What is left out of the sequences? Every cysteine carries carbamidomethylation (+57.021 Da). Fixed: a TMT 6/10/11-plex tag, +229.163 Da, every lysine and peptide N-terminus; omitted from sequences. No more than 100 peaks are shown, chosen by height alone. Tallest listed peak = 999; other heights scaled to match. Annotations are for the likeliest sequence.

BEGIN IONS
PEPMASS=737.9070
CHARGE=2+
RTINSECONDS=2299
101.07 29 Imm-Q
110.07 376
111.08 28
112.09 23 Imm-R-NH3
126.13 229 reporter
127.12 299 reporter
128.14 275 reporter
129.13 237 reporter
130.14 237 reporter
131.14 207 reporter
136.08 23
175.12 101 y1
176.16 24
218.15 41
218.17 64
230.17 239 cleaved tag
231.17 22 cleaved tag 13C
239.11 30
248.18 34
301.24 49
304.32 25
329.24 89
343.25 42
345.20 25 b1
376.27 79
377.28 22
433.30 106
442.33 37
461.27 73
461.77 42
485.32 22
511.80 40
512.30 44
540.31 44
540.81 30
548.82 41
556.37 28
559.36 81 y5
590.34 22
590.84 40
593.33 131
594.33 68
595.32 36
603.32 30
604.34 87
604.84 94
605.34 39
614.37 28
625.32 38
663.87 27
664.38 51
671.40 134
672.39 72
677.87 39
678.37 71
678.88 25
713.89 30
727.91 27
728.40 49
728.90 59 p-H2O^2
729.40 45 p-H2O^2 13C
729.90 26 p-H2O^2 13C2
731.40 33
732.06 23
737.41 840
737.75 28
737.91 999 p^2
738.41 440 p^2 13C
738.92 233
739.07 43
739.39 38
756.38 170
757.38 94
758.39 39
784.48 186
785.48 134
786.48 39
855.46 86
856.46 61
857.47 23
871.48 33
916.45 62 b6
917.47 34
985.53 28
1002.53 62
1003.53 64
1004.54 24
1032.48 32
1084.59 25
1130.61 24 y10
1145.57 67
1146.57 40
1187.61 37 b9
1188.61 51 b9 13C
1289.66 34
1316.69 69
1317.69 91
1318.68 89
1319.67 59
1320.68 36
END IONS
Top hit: DNLTQDLGTLR
Est. probability: 90%
Other candidates: nothing close
Modified residues: only the fixed ones
Precursor mass error: +0.3 ppm
Intensity explained: 41%
Bond coverage: 4 of 10
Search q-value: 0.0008
Protein's organism: Rattus norvegicus
Precursor neutral mass: 1473.799 Da

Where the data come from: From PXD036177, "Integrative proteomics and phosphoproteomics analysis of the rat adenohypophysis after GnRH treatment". Sample: Rattus norvegicus. Sample conditions: material: adenohypophysis; multiplexed conditions: negative control and GnRH (gonadorelin) treated. The enzyme used for digestion was trypsin. Instrument = Q Exactive HF; fragmentation = HCD.